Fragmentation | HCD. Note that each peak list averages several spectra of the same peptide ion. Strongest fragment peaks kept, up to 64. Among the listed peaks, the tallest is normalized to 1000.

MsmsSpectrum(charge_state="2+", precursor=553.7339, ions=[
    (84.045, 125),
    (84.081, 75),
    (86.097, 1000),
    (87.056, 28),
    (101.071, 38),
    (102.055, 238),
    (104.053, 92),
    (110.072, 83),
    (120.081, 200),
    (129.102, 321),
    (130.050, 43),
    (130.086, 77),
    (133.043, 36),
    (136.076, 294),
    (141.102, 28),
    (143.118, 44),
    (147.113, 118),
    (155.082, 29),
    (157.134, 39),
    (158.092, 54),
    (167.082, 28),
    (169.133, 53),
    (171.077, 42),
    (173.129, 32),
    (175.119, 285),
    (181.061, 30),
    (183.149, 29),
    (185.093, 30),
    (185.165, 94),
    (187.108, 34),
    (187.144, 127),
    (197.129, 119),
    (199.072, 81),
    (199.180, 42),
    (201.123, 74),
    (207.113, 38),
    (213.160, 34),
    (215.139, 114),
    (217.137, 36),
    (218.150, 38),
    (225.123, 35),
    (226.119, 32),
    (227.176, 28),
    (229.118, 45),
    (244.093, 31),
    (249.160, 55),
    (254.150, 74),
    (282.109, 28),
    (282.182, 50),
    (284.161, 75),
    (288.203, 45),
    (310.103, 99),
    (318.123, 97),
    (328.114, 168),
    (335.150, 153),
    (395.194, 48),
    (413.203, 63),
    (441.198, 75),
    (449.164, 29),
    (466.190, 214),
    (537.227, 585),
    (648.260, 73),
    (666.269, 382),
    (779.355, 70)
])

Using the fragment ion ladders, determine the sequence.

The precursor sits at m/z 553.7339 with charge 2+, so the neutral mass is 1105.453 Da.

In the y series, reading runs from the C-terminus and begins at water plus a proton (19.018):
y1 175.119: +156.101 = R
y? 335.150: +160.031 = perhaps C + G (order unknown)
y? 466.190: +131.040 = M
y? 537.227: +71.037 = A
y? 666.269: +129.042 = E
y? 779.355: +113.086 = L/I
From the final y ion to the whole peptide (MH+): 327.11 = a gap (residues unknown)

b ions in order from the N-terminus, measured from a proton (1.007):
b? 199.072: +198.065 = a gap (residues unknown)
b? 328.114: +129.042 = E
b? 441.198: +113.084 = L/I

What the steps support is {198.065}ELEAM{160.031}R; they leave the rest open. L stands for leucine or isoleucine, which have the same mass.

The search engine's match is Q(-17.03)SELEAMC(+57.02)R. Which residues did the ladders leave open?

198.065 Da is Q(-17.03)S, whose residues add up to 198.064.
160.031 Da is C(+57.02), whose residues add up to 160.031.
The whole peptide comes to 1105.453 Da, against 1105.453 measured.

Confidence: 99%
Assignments: [(84.05, "a1+"), (86.10, "imm L/I"), (102.06, "imm E"), (104.05, "imm M"), (133.04, "imm C(cam)"), (158.09, "y1-NH3+"), (171.08, "a2+"), (175.12, "y1+"), (181.06, "b2-H2O+"), (199.07, "b2+"), (310.10, "b3-H2O+"), (318.12, "y2-NH3+"), (328.11, "b3+"), (335.15, "y2+"), (413.20, "a4+"), (441.20, "b4+"), (449.16, "y3-NH3+"), (466.19, "y3+"), (537.23, "y4+"), (648.26, "y5-H2O+"), (666.27, "y5+"), (779.36, "y6+")]